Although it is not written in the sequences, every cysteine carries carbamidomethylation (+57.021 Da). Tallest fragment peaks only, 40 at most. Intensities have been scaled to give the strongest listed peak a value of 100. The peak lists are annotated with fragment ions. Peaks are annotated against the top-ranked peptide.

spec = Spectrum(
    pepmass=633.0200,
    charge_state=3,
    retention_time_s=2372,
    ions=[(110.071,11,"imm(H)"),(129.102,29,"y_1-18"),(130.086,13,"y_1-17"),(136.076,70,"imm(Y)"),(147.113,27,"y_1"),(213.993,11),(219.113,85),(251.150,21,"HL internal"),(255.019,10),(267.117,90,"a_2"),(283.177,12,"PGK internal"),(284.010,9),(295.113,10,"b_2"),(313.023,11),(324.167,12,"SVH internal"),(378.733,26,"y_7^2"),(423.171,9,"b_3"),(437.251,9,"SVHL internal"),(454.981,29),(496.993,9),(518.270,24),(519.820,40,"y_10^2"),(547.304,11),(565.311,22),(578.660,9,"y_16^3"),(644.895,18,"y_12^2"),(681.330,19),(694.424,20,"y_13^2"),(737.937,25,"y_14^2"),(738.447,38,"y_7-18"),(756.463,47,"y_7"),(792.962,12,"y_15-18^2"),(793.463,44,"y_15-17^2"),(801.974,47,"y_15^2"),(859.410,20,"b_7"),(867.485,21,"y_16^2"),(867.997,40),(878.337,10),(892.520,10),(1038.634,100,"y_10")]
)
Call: YMQSVHLPGKPQTLAVK (prob. 0.99)
Chemical formula: C86H141N23O23S
Theoretical neutral mass: 1896.0291 Da
Explained intensity: 72%
Cleavages seen: 8 of 16
Protein: Polyhomeotic-like protein 1 (PHC1, P78364)
Location: 624-640
Protein's organism: Homo sapiens
Precursor neutral mass: 1896.038 Da
Residues the ladder does not order: H6-L7, P8-K10, P11-V16

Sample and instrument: Sample from Homo sapiens. Ion dissociation was performed by HCD.